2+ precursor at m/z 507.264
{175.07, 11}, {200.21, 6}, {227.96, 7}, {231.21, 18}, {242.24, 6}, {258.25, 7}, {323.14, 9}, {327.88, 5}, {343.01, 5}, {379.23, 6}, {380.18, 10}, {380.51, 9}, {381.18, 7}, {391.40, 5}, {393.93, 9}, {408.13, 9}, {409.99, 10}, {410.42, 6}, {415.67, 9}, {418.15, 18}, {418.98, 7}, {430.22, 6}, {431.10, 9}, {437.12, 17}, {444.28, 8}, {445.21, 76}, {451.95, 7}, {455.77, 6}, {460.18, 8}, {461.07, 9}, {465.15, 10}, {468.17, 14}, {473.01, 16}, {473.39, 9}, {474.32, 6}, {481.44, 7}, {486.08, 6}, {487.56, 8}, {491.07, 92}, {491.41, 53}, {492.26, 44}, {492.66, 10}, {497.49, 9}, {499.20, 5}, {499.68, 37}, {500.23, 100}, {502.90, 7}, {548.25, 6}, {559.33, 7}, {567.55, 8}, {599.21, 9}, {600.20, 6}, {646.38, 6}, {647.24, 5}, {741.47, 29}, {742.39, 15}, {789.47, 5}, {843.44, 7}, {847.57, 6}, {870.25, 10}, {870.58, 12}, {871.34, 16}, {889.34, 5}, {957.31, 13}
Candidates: {"RDAWAAAPR": 0.90}
PTMs: none | Formula: C44H68N16O12 | Calculated monoisotopic mass: 1012.5203 Da | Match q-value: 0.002 | Protein: Uncharacterized protein (AB1Y20_010902, A0AB34ISN7) | Protein positions: 200-208 | Residues whose order the peaks leave open: R1-P8
Assignments: 175.07 y1; 468.17 y5-NH3

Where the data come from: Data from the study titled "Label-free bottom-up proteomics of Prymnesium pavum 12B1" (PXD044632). Sample origin: Prymnesium parvum. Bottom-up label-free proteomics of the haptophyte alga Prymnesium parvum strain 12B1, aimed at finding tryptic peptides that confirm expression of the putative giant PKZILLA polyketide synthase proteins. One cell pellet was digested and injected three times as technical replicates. The sample: strain: 12B1; material: lyophilized cell pellet; extract: tryptic peptides (urea/SDS lysate). Digested with trypsin. Instrument: Orbitrap Fusion; fragmentation: CID. Fragment tolerance: 0.5 m/z.